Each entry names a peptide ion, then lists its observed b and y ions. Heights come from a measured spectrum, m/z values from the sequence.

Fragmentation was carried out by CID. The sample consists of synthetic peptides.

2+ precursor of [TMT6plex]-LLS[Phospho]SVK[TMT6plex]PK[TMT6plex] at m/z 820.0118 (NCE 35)
mz 343.2543 intens 160 b1
mz 376.2757 intens 260 y1
mz 456.3383 intens 220 b2
mz 473.3285 intens 999 y2
mz 508.8470 intens 40 y5++
mz 583.8511 intens 50 b6++
mz 592.3463 intens 90 y6++
mz 623.3367 intens 20 b3
mz 632.3776 intens 200 b7++
mz 648.8882 intens 80 y7++
mz 710.3687 intens 20 b4
mz 809.4371 intens 70 b5
mz 830.5864 intens 240 y3
mz 929.6548 intens 150 y4
mz 1016.6868 intens 509 y5
mz 1166.6951 intens 609 b6
mz 1183.6852 intens 50 y6
mz 1263.7478 intens 40 b7
mz 1296.7693 intens 20 y7

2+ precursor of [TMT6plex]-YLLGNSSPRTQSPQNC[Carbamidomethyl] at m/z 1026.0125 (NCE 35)
mz 293.0914 intens 10 y2
mz 518.2028 intens 170 y4
mz 587.7671 intens 40 y10++
mz 605.2348 intens 100 y5
mz 609.3456 intens 20 b9++
mz 619.4017 intens 10 b3
mz 659.8694 intens 40 b10++
mz 688.3046 intens 20 y12++
mz 716.8153 intens 130 y13++
mz 723.8987 intens 50 b11++
mz 733.2933 intens 40 y6
mz 767.4148 intens 110 b12++
mz 773.3574 intens 200 y14++
mz 815.9412 intens 50 b13++
mz 834.3411 intens 20 y7
mz 877.4981 intens 380 b6
mz 879.9705 intens 370 b14++
mz 936.9919 intens 999 b15++
mz 964.5301 intens 430 b7
mz 990.4421 intens 60 y8
mz 1087.4949 intens 609 y9
mz 1174.5270 intens 370 y10
mz 1217.6840 intens 110 b9
mz 1261.5590 intens 20 y11
mz 1318.7317 intens 60 b10
mz 1446.7903 intens 180 b11
mz 1533.8223 intens 310 b12
mz 1758.9336 intens 30 b14

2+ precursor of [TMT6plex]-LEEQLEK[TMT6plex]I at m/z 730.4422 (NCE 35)
mz 343.2543 intens 200 b1
mz 430.2762 intens 20 y5++
mz 472.2969 intens 390 b2
mz 489.3598 intens 490 y2
mz 559.3187 intens 30 y7++
mz 601.3395 intens 430 b3
mz 618.4024 intens 350 y3
mz 664.8950 intens 999 b7++
mz 842.4821 intens 310 b5
mz 859.5450 intens 270 y5
mz 971.5247 intens 519 b6
mz 988.5876 intens 440 y6
mz 1117.6302 intens 360 y7

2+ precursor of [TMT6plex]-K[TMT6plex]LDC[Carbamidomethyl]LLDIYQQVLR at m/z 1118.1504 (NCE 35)
mz 387.2714 intens 10 y3
mz 515.3300 intens 20 y4
mz 587.4281 intens 210 b1
mz 643.3886 intens 30 y5
mz 658.8860 intens 190 b7++
mz 700.5121 intens 120 b2
mz 715.4281 intens 130 b8++
mz 796.9598 intens 60 b9++
mz 806.4519 intens 120 y6
mz 815.5391 intens 769 b3
mz 860.9890 intens 90 b10++
mz 919.5359 intens 999 y7
mz 925.0183 intens 190 b11++
mz 974.5526 intens 190 b12++
mz 975.5698 intens 90 b4
mz 1031.0946 intens 120 b13++
mz 1034.5629 intens 140 y8
mz 1088.6538 intens 150 b5
mz 1147.6470 intens 80 y9
mz 1201.7379 intens 110 b6
mz 1260.7311 intens 60 y10
mz 1316.7648 intens 909 b7
mz 1420.7617 intens 599 y11
mz 1429.8489 intens 90 b8
mz 1535.7887 intens 120 y12
mz 1592.9122 intens 50 b9
mz 1648.8727 intens 140 y13
mz 1720.9708 intens 30 b10
mz 1849.0294 intens 20 b11
mz 1948.0978 intens 20 b12